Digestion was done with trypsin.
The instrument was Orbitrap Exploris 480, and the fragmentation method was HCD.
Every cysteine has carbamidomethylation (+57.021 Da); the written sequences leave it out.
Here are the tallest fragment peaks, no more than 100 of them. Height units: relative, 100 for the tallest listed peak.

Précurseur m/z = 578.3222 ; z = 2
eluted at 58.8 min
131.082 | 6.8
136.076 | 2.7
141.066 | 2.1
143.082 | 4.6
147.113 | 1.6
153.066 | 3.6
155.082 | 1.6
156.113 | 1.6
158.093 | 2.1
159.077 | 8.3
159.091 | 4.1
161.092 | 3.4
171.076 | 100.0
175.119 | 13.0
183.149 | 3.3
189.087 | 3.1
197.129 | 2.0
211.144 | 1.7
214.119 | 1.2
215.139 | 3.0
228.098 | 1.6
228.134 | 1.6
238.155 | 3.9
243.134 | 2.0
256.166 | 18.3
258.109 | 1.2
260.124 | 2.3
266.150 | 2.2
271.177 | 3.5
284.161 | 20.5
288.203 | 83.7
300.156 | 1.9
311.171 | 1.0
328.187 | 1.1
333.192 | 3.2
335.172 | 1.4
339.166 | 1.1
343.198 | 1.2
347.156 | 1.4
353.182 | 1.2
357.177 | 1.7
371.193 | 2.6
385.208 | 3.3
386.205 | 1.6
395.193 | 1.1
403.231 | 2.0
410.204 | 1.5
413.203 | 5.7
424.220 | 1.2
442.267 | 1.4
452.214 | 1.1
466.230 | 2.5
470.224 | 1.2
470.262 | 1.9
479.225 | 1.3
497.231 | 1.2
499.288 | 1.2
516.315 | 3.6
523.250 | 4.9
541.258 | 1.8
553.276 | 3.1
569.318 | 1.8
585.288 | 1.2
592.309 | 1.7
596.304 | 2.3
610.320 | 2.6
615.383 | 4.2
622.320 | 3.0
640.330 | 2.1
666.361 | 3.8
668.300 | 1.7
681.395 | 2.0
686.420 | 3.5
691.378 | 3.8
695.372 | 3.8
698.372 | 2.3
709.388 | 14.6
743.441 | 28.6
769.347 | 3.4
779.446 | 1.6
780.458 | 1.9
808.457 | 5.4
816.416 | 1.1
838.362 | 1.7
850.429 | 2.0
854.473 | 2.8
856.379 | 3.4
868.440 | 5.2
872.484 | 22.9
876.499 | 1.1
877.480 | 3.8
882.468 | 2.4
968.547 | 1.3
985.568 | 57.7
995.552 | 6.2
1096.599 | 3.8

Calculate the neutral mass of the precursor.
From (m/z − 1.00728) × 2 we get 1154.630 Da.

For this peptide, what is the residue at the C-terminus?
That is arginine (R).

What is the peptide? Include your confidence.
#1 DPLSQVIDIR, probability 99%

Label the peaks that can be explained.
m/z 175.119: y1
m/z 288.203: y2
m/z 403.231: y3
m/z 516.315: y4
m/z 615.383: y5
m/z 743.441: y6
m/z 413.203: b4
m/z 541.258: b5
m/z 640.330: b6
m/z 868.440: b8
m/z 158.093: y1-NH3
m/z 271.177: y2-NH3
m/z 386.205: y3-NH3
m/z 499.288: y4-NH3
m/z 395.193: b4-H2O
m/z 523.250: b5-H2O
m/z 622.320: b6-H2O
m/z 850.429: b8-H2O
m/z 385.208: a4
m/z 569.318: parent-H2O 2+
m/z 328.187: int(VID)

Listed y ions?
y1, y2, y3, y4, y5 and y6.

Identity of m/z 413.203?
The signal at m/z 413.203 corresponds to b4, namely the first 4 residues (DPLS), charge 1+.